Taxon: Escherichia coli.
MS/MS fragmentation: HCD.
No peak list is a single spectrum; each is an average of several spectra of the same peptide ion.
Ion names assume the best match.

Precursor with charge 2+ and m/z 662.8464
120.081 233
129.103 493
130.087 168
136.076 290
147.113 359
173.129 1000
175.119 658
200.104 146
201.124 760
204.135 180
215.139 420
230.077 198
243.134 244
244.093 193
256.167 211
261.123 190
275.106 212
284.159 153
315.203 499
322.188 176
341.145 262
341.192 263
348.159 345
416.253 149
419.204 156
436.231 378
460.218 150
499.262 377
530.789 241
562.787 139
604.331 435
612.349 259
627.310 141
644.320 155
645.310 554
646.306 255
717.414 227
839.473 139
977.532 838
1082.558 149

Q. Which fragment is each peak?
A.
- 147.113: y1
- 204.135: y2
- 341.192: y3
- 499.262: y5
- 612.349: y6
- 839.473: y8
- 1082.558: y10
- 243.134: b2
- 129.103: y1-H2O
- 130.087: y1-NH3
- 215.139: a2

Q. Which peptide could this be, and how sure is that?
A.
1. LEDQNLISAHGK (prob. 0.99)

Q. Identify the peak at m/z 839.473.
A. You are looking at y8 at m/z 839.473, which corresponds to the last 8 residues (NLISAHGK), charge 1+.

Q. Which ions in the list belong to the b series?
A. b2.

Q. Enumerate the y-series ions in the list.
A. y1, y2, y3, y5, y6, y8 and y10.

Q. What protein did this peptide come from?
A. DNA-binding transcriptional dual regulator CRP (crp, P0ACJ8), residues 191 to 202.